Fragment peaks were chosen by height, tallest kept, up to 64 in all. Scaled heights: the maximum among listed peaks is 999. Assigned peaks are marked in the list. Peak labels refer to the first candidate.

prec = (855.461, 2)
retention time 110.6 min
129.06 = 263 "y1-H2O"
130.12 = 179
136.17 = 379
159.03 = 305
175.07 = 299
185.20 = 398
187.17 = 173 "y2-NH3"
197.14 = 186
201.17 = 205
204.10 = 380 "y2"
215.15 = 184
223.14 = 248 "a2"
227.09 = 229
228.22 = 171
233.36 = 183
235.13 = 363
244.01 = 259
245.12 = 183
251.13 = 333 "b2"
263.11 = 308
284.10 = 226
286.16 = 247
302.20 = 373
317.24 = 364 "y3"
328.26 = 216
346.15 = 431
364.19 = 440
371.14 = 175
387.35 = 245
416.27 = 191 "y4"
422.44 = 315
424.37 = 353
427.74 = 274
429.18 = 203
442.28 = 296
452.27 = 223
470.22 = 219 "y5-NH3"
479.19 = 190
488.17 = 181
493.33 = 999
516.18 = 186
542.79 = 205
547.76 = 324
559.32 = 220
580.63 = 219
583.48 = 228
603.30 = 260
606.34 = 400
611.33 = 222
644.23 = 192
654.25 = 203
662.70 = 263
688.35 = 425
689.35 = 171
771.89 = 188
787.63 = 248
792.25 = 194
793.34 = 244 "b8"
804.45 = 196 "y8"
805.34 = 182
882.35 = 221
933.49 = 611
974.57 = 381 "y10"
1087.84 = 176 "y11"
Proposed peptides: {"YSVDSAIGLSVMAVIGK": 0.99}
Formula: C76H128N18O24S
Calculated monoisotopic mass: 1708.9070 Da
Bond coverage: 8 of 16
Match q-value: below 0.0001
Source protein: Glucose-6-phosphate isomerase (pgi, A0R3N9)

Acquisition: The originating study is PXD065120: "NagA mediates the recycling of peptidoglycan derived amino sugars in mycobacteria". The analysed material came from Mycolicibacterium smegmatis. Recorded for this sample: material: whole cells; medium: Middlebrook 7H9; time: mid-exponential phase (OD600 0.8); genotype: wild type. The sample was digested using trypsin. The instrument in this experiment was Orbitrap Fusion. Fragment m/z values are accurate only to about 0.5.